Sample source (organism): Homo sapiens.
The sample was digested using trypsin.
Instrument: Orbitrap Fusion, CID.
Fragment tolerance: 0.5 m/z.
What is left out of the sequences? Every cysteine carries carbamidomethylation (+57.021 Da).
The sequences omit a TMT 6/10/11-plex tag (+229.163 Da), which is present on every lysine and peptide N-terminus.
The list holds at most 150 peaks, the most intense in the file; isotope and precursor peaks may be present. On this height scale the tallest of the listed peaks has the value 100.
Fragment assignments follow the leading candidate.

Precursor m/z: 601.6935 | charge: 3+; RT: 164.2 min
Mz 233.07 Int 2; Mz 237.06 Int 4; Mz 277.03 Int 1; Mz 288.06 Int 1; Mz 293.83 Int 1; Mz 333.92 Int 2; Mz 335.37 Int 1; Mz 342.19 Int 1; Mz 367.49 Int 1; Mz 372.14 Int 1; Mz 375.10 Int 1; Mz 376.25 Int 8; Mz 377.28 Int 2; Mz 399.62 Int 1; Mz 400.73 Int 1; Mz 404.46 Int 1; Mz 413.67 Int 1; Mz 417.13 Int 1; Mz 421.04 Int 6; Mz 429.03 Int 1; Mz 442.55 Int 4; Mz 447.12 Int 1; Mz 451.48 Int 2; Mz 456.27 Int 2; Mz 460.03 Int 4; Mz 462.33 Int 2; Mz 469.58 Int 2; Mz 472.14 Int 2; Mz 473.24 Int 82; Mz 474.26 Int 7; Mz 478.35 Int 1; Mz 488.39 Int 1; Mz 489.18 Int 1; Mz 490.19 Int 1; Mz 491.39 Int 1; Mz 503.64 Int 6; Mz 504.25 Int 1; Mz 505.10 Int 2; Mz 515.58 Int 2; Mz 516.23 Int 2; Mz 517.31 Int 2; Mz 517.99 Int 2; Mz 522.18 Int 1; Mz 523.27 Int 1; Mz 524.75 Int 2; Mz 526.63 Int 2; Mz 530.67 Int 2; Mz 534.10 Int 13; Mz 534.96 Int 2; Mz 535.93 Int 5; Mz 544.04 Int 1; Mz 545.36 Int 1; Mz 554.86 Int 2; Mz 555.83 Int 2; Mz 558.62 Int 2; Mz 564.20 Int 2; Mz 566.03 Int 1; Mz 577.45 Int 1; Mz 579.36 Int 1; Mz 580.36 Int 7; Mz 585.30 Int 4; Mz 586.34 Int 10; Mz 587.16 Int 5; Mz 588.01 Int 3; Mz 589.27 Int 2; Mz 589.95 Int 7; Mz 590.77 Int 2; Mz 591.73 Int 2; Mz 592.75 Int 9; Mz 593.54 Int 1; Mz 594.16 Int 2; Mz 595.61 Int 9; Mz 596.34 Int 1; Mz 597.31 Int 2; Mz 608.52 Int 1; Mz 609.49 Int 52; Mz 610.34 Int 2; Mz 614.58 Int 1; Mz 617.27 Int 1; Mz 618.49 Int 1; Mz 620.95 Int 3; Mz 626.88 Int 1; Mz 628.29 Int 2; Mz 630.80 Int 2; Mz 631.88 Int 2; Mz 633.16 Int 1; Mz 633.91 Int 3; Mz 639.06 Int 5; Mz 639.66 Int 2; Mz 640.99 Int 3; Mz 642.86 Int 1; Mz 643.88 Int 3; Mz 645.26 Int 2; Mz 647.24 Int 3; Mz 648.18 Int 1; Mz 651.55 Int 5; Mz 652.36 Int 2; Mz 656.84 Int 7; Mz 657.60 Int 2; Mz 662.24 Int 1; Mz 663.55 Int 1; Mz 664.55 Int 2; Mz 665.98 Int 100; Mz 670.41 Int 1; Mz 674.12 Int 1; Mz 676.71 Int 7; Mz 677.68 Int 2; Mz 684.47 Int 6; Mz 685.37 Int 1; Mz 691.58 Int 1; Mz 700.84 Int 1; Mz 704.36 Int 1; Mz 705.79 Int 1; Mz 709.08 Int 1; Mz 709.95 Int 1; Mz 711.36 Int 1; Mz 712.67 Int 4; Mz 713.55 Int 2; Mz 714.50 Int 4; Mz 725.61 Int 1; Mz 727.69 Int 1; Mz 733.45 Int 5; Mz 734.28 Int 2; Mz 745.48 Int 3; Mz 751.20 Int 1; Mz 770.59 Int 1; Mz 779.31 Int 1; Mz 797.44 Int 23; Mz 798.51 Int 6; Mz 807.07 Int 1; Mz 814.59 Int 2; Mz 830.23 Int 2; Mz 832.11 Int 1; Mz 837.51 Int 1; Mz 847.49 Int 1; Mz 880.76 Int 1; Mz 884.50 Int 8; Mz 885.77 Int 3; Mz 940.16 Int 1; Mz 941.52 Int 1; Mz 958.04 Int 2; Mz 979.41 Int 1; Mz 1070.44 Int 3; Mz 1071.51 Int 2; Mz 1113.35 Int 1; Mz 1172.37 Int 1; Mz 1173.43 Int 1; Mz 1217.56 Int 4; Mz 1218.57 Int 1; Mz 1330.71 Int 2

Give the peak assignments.
376.25 = y(1) +K, 473.24 = y(2) +P, 586.34 = y(3) +L, 733.45 = y(4) +M[Oxidation], 503.64 = y(7)++ +SGE, 585.30 = b(3) +LLE, 684.47 = b(4) +V, 797.44 = b(5) +L, 884.50 = b(6) +S, 1070.44 = b(8) +GE, 535.93 = b(8)++, 1217.56 = b(9) +M[Oxidation], 609.49 = b(9)++, 1330.71 = b(10) +L, 665.98 = b(10)++, 714.50 = b(11)++ +P, 462.33 = b(7)-H2O++, 656.84 = b(10)-H2O++, 595.61 = precursor-H2O+++, 377.28 = y(1) M+1, 474.26 = y(2) M+1, 587.16 = y(3) M+1, 685.37 = b(4) M+1, 734.28 = y(4) M+1, 798.51 = b(5) M+1

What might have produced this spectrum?
LLEVLSGEM[Oxidation]LPK
Confidence: 99%

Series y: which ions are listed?
y1, y2, y3, y4 and y7.

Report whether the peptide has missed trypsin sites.
No site was missed.

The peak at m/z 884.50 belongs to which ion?
m/z 884.50 is identified as b(6), representing the first 6 residues (LLEVLS), charge 1+.